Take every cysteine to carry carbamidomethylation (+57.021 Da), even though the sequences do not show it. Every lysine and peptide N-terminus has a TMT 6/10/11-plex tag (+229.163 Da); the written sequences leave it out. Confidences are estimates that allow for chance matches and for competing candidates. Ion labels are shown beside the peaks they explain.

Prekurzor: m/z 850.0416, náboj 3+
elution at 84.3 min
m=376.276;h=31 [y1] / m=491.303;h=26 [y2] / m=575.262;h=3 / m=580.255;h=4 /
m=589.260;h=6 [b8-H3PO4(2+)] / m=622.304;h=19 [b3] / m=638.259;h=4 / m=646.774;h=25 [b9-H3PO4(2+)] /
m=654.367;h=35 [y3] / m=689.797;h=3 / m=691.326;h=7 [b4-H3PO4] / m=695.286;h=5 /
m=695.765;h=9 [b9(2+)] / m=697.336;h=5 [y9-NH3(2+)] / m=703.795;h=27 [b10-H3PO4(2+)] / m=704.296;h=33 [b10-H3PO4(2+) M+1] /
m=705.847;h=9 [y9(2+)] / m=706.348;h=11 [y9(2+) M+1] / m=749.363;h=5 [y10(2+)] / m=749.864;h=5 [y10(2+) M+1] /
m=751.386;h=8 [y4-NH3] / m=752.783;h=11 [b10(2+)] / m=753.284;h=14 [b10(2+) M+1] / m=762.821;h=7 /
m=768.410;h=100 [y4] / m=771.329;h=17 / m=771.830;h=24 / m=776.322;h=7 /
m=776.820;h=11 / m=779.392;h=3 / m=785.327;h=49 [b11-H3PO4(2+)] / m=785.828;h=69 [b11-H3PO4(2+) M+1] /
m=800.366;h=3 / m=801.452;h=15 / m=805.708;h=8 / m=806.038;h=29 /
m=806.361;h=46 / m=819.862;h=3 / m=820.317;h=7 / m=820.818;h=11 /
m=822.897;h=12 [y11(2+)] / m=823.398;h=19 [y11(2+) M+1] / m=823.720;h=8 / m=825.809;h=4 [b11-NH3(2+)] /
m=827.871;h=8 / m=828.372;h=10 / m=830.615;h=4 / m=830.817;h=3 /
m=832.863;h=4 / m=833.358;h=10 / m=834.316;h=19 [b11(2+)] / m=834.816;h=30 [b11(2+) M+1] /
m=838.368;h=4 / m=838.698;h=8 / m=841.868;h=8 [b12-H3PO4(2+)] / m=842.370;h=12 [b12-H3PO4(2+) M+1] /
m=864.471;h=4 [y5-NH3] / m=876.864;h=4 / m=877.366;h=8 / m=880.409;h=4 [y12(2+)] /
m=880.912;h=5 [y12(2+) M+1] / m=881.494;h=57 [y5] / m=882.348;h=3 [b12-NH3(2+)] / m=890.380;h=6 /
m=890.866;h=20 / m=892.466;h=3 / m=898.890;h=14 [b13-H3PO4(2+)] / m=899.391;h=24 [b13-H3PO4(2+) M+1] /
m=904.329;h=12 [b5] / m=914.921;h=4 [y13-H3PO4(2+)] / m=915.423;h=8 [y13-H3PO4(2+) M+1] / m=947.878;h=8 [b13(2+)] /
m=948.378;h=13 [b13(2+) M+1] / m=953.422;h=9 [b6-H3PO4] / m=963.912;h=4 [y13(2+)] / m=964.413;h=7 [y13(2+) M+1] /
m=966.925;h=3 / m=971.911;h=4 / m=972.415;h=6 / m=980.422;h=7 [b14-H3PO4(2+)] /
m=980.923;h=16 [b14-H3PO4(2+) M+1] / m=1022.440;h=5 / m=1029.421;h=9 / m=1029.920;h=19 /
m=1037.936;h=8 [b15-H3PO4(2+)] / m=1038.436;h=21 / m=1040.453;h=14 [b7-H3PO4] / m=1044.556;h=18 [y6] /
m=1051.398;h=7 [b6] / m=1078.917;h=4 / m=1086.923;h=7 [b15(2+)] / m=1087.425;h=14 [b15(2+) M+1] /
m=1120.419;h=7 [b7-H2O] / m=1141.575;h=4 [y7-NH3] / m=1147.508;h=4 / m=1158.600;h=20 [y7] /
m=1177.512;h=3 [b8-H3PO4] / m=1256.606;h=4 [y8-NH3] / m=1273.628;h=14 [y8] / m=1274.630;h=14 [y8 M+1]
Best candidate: YNDS[Phospho]DFSHDNYINYDK, near certain
Modifications: phosphorylation on S4 | Precursor mass error: +1.3 ppm | Explained intensity: 71% | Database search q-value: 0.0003 | Neutral mass: 2547.103 Da

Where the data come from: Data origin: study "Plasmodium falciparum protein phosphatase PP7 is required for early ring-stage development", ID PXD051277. The biological material was derived from Plasmodium falciparum 3D7. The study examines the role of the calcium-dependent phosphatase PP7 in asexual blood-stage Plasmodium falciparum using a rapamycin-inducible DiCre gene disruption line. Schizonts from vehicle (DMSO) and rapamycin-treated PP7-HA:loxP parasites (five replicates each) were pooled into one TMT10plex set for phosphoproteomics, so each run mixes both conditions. Experimental condition: strain: 3D7 DiCre PP7-HA:loxP; material: schizonts (saponin-lysed parasite pellet); medium: RPMI 1640 with Albumax II in human erythrocytes; extract: SMOAC phosphopeptide enrichment, basic reversed-phase fractionation; tmt channels: vehicle (DMSO) vs rapamycin-induced PP7 disruption, 5 each; fraction: fraction 4. Digestion was done with trypsin. Instrument used: Orbitrap Eclipse. Fragmentation used: CID.